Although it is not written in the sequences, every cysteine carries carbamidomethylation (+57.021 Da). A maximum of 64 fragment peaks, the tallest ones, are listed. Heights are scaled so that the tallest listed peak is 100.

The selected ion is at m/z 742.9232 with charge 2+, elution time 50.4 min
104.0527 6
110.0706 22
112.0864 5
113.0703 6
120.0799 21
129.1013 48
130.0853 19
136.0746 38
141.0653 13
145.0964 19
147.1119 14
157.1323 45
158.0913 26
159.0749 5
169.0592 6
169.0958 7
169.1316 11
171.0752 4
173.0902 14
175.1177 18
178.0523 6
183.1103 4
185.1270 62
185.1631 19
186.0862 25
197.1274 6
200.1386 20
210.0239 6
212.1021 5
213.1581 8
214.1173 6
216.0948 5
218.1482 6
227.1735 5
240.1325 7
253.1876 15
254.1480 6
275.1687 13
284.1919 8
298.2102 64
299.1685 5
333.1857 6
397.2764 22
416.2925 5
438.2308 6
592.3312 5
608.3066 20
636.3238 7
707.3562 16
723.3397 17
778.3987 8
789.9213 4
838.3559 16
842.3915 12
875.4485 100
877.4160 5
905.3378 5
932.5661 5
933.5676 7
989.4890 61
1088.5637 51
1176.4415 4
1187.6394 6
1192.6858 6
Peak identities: imm(R-NH3) (112.0864); internal-SA-H2O (141.0653); internal-AT-CO (145.0964); a2+ (157.1323); y1-NH3+ (158.0913); internal-SA (159.0749); internal-PA (169.0958); internal-AT (173.0902); y1+ (175.1177); b2+ (185.1270); internal-LV-CO (185.1631); internal-NP (212.1021); internal-LV (213.1581); internal-VN (214.1173); internal-LL (227.1735); internal-PAA (240.1325); b3+ (298.2102); y3+ (333.1857); b4+ (397.2764); y9++ (438.2308); y6+ (636.3238); y7+ (707.3562); y8+ (778.3987); y9+ (875.4485); b10-H2O+ (932.5661); y10+ (989.4890); y11+ (1088.5637); y12+ (1187.6394)
Leading candidate: ALLVVNPAATTTSAR
Reliability: 99%
Other candidates: n/a
Modified residues: none
Chemical formula: C64H113N19O21
Bonds covered: 10 of 14
Precursor neutral mass: 1483.832 Da

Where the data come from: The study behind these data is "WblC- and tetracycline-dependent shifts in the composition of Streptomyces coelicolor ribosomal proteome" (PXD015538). The material is from Streptomyces coelicolor A3(2). Sample conditions: strain: A3(2); material: 70S ribosome fraction; genotype: wild type; treatment: untreated. Protease: trypsin. These are HCD spectra acquired on Q Exactive.